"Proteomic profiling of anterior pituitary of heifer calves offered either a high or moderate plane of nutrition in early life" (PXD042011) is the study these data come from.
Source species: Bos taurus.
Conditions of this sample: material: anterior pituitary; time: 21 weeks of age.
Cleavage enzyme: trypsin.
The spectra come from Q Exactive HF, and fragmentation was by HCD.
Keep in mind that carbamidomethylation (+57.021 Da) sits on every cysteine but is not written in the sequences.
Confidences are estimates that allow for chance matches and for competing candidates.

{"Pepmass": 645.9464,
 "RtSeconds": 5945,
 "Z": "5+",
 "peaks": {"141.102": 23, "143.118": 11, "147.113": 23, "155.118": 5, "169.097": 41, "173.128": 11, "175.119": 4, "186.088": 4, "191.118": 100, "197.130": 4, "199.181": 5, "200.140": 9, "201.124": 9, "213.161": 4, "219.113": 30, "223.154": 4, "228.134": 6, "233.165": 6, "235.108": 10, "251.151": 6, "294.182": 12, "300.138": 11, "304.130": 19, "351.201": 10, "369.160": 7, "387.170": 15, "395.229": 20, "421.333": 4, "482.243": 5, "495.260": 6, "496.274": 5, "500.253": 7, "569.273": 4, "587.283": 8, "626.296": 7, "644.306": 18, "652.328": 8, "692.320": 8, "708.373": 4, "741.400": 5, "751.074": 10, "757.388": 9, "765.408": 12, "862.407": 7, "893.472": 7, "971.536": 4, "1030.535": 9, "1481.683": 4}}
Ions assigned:
147.113: y1 +K
294.182: y2 +F
395.229: y3 +T
652.328: y6 +AAD
765.408: y7 +L
893.472: y8 +Q
1030.535: y9 +H
751.074: y20^3
219.113: b2 +AF
862.407: b9
191.118: a2
141.102: PA-CO internal
169.097: PA internal
173.128: SL-CO internal
186.088: AN internal
201.124: SL internal
213.161: VL internal
223.154: HL-CO internal
251.151: HL internal
300.138: PAM internal
387.170: PAMS internal
500.253: PAMSL internal
587.283: PAMSLS internal
Sequences that fit: {"AFPAMSLSGLFANAVLRAQHLHQLAADTFK": "90%"}
PTMs: none; Chemical formula: C147H229N41O39S; Monoisotopic mass: 3224.6917 Da; Precursor mass error: +1.2 ppm; Backbone bonds with an ion: 10 of 29; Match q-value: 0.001; Precursor neutral mass: 3224.696 Da; Order taken from the database: A1-F2, P3-G9, F11-L21, A25-D27